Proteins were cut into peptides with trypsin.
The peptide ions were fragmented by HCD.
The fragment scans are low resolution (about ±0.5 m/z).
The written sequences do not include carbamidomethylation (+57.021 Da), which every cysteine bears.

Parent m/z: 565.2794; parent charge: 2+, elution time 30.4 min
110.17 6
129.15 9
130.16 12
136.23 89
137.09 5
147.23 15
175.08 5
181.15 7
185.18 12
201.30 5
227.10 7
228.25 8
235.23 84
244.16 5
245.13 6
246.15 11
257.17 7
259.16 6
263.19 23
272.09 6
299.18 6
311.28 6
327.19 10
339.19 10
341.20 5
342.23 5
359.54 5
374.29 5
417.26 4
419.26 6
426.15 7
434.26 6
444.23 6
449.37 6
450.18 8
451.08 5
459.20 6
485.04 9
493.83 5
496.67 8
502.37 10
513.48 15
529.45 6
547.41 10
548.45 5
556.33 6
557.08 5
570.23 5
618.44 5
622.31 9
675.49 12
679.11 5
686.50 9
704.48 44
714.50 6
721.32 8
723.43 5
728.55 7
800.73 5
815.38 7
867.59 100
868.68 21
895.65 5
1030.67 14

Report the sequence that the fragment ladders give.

Neutral precursor mass: 1128.544 Da, from m/z 565.2794 at charge 2+.

y series read C-terminus first; origin at water plus a proton (19.018):
y1 147.23: +128.21 = K/Q
y2 246.15: +98.92 = V
y3 374.29: +128.14 = K/Q
y4 502.37: +128.08 = K/Q
y6 704.48: +202.11 = a gap that may be A + M, or D + S, or T + T (this step gives no order)
y7 867.59: +163.11 = Y
y8 1030.67: +163.08 = Y
Step from the last y ion to MH+: 98.88 = V

From a start of one proton (1.007), the b ions read from the N-terminal end:
b2 263.19: +262.18 = a gap that may be D + F, or D + M(+15.99), or M + M, or V + Y (this step gives no order)
b4 513.48: +250.29 = a gap that may be H + L/I, or S + Y (this step gives no order)

Given the precursor mass, the b ion at 513.48 and the y ion at 704.48 break bonds that are 87.40 apart: S
Given the precursor mass, the b ion at 513.48 and the y ion at 502.37 break bonds that are 114.71 apart: D

VYYSDQQVK is the matched peptide, and its calculated mass is 1128.545 Da. Caveat: nothing in these steps tells K from Q.

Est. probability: 0.99
Annotated peaks: {"y7": 867.59, "imm Y": 136.23, "a2": 235.23, "y6": 704.48, "b2": 263.19, "y7 M+1": 868.68, "b4": 513.48, "y1": 147.23, "y8": 1030.67, "y1-NH3": 130.16, "y2": 246.15, "y4": 502.37, "y1-H2O": 129.15, "y6-H2O": 686.50, "y2-H2O": 228.25, "b2-H2O": 245.13, "y3": 374.29}